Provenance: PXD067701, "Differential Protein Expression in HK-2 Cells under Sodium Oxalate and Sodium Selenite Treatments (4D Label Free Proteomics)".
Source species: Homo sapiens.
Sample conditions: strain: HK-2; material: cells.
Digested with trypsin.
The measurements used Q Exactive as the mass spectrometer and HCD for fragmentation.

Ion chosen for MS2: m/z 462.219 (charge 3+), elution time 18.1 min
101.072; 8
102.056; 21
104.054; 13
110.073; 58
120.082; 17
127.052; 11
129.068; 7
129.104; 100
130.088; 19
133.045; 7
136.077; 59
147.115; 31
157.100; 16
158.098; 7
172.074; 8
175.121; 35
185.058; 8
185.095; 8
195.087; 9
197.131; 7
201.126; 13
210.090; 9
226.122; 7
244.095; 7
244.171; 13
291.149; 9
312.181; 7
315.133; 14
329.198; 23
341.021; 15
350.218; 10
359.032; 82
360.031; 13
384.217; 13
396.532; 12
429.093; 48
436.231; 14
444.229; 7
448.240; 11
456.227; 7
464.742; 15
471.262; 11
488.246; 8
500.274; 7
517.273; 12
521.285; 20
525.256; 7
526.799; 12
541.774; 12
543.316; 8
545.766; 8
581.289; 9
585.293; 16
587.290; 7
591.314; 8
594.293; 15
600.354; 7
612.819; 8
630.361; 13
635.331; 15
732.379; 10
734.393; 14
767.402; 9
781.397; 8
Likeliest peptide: GNMDEAHIDQVR
Reliability: 0.99
Modified residues: none | Monoisotopic mass: 1383.6201 Da | Matched intensity: 19% | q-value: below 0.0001 | Protein match: Lysine-rich nucleolar protein 1 (KNOP1, Q1ED39) | Residues whose order the peaks leave open: G1-N2, D4-A6, D9-V11
Fragment annotation:
* 175.121 = y1+
* 517.273 = y4+
* 630.361 = y5+
* 384.217 = y6++
* 541.774 = y9++
* 172.074 = b2+
* 101.072 = imm. Q
* 102.056 = imm. E
* 104.054 = imm. M
* 110.073 = imm. H